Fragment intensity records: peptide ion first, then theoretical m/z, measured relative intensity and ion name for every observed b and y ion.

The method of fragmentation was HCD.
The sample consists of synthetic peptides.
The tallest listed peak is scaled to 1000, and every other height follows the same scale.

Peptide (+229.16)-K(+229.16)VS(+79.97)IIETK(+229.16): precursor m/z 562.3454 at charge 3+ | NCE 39
606.366 1000 "y(3)+"
477.323 910 "y(2)+"
376.276 800 "y(1)+"
294.218 770 "b(1)++"
343.752 550 "b(2)++"
719.450 510 "y(4)+"
832.534 250 "y(5)+"
587.428 210 "b(1)+"
686.497 100 "b(2)+"
540.335 50 "b(5)++"
427.251 40 "b(3)++"

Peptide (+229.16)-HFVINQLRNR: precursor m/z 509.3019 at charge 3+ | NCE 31
686.406 1000 "y(5)+"
175.119 700 "y(1)+"
613.366 700 "b(3)+"
580.338 610 "y(9)++"
514.298 530 "b(2)+"
676.393 520 "b(9)++"
367.229 340 "b(1)+"
307.187 240 "b(3)++"
541.321 240 "b(7)++"
257.652 170 "b(2)++"
457.270 150 "y(7)++"
484.779 150 "b(6)++"
726.450 150 "b(4)+"
800.449 130 "y(6)+"
420.750 120 "b(5)++"
558.347 120 "y(4)+"
289.162 110 "y(2)+"
506.804 100 "y(8)++"
840.493 90 "b(5)+"
363.729 70 "b(4)++"
223.135 60 "y(3)++"
400.728 60 "y(6)++"
343.706 50 "y(5)++"
184.118 40 "b(1)++"
279.677 30 "y(4)++"

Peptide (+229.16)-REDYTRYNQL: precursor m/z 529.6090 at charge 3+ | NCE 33
315.674 1000 "b(3)++"
957.479 210 "y(7)+"
664.333 80 "b(8)++"
132.102 50 "y(1)+"
258.161 40 "b(2)++"
728.363 40 "b(9)++"
607.312 30 "b(7)++"
193.639 20 "b(1)++"
397.206 20 "b(4)++"
447.730 20 "b(5)++"
525.780 20 "b(6)++"
693.368 20 "y(5)+"
794.416 20 "y(6)+"
260.160 10 "y(2)+"
1072.506 10 "y(8)+"

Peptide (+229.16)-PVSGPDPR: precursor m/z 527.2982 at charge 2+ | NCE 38
272.172 1000 "y(2)+"
782.425 470 "b(6)+"
175.119 120 "y(1)+"
426.291 70 "b(2)+"
513.323 40 "b(3)+"
570.345 30 "b(4)+"

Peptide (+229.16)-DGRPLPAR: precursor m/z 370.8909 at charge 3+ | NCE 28
383.738 1000 "y(7)++"
279.664 700 "b(3)++"
553.346 530 "y(5)+"
345.197 470 "b(1)+"
343.209 360 "y(3)+"
384.732 260 "b(5)++"
468.777 230 "b(7)++"
175.119 210 "y(1)+"
402.219 80 "b(2)+"
277.176 50 "y(5)++"
172.108 30 "y(3)++"
456.293 30 "y(4)+"
246.156 20 "y(2)+"
328.190 20 "b(4)++"
355.227 20 "y(6)++"
433.258 20 "b(6)++"

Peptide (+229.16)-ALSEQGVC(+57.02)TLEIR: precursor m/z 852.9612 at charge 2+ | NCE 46
301.207 1000 "b(1)+"
175.119 840 "y(1)+"
288.203 650 "y(2)+"
815.446 600 "b(6)+"
414.291 460 "b(2)+"
630.366 400 "b(4)+"
501.323 350 "b(3)+"
758.425 260 "b(5)+"
631.377 150 "y(5)+"
914.514 100 "b(7)+"
530.330 60 "y(4)+"
417.246 50 "y(3)+"
1075.556 50 "y(9)+"
947.498 40 "y(8)+"
791.408 30 "y(6)+"
1074.545 30 "b(8)+"
1291.631 20 "y(11)+"
1204.599 10 "y(10)+"

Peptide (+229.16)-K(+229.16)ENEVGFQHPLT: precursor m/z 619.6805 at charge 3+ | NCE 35
695.890 1000 "b(8)++"
631.861 410 "b(7)++"
558.327 340 "b(6)++"
330.202 170 "y(3)+"
764.420 150 "b(9)++"
480.282 120 "b(4)++"
529.816 110 "b(5)++"
1390.773 110 "b(8)+"
1262.714 80 "b(7)+"
233.150 50 "y(2)+"
959.556 40 "b(4)+"
1115.646 40 "b(6)+"
358.739 30 "b(2)++"
1058.625 30 "b(5)+"
415.760 20 "b(3)++"
467.261 20 "y(4)+"
716.471 10 "b(2)+"

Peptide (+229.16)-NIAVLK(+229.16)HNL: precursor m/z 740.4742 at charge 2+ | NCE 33
740.462 1000 "y(4)+"
674.927 35 "b(8)++"
617.905 32 "b(7)++"
549.376 29 "b(6)++"
627.403 28 "b(4)+"
344.213 25 "b(1)+"
1023.651 24 "y(7)+"
457.297 23 "b(2)+"
528.334 22 "b(3)+"
853.546 16 "y(5)+"
383.204 14 "y(3)+"
952.614 9 "y(6)+"
1136.735 8 "y(8)+"
1097.745 7 "b(6)+"
568.871 2 "y(8)++"